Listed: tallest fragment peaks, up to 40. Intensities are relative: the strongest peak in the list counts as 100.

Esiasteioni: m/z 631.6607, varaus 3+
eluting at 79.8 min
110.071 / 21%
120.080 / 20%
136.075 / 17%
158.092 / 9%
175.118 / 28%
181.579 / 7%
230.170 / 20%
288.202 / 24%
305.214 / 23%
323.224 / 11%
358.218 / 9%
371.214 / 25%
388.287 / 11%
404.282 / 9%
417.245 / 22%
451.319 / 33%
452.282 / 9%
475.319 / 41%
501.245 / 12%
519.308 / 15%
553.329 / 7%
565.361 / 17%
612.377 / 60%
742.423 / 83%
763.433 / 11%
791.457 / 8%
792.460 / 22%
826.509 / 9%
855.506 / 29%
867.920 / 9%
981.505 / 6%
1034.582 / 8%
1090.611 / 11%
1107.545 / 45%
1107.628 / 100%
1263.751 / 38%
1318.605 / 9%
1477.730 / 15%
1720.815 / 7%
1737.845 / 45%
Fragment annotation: 175.118 y1, 288.202 y2, 417.245 y3, 158.092 y1-NH3, 120.080 F immonium, 136.075 Y immonium, 305.214 whole tag
Assignment: [+304.2071]-RDSSYSFTLDELR [strong]
Modified residues: a TMTpro tag on the N-terminus
Chemical formula: C76[13C]7H130N20[15N]2O28
Precursor mass error: +0.1 ppm
Cleavages seen: 3 of 12
Protein: Melanotransferrin (Meltf, Q9R0R1)
Location: 459-471
Protein's organism: Mus musculus

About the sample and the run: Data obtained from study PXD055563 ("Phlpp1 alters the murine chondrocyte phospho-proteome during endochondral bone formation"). This one is from Mus musculus. Conditions of this sample: material: chondrocytes; extract: total protein (unenriched); fraction: 10. The digest was prepared with trypsin. Spectra were acquired on Orbitrap Fusion Lumos.